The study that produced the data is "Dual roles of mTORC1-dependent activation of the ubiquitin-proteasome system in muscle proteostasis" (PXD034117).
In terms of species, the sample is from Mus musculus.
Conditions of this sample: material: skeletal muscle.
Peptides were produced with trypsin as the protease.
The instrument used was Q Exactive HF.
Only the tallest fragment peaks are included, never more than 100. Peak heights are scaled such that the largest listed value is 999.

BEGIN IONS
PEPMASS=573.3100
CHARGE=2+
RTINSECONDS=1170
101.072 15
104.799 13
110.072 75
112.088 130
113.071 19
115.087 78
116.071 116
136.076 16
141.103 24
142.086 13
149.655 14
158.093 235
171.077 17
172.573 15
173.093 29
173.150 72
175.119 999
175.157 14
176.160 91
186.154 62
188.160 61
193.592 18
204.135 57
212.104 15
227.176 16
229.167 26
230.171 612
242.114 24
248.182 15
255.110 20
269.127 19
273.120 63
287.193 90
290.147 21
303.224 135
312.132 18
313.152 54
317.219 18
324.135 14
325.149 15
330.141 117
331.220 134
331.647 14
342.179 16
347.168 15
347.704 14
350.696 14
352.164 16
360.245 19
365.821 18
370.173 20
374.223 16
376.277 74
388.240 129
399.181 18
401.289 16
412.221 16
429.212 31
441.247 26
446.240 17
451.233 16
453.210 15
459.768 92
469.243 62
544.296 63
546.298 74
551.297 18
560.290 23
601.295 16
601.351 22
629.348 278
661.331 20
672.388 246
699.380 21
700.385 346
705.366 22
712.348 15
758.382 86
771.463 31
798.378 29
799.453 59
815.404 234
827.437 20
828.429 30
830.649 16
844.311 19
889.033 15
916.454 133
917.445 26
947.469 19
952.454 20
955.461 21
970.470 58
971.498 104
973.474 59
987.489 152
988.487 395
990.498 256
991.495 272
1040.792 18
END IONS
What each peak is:
* 112.088 = imm R-NH3
* 158.093 = y1-NH3
* 175.119 = y1
* 230.171 = whole tag
* 242.114 = int. GPS
* 273.120 = y2-NH3
* 290.147 = y2
* 303.224 = a1
* 313.152 = int. PSGA
* 330.141 = y3-NH3
* 331.220 = b1
* 347.168 = y3
* 360.245 = a2
* 388.240 = b2
* 412.221 = int. PSGAV
* 429.212 = y4-NH3
* 446.240 = y4
* 469.243 = int. PSGAVG
* 601.351 = a5
* 629.348 = b5
* 661.331 = y7
* 672.388 = a6
* 700.385 = b6
* 758.382 = y8
* 771.463 = a7
* 798.378 = y9-NH3
* 799.453 = b7
* 815.404 = y9
* 971.498 = b9
Hits:
1) [TMT6plex]-TGPSGAVGDR	almost certain, 99%
Modified residues: a TMT 6/10/11-plex tag on the N-terminus; Calculated mass: 1144.6039 Da; Mass error: +1.3 ppm; Matched intensity: 57%; Backbone bonds with an ion: 8 of 9; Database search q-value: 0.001; Neutral mass: 1144.605 Da; Stretches of unproven order: S4-G5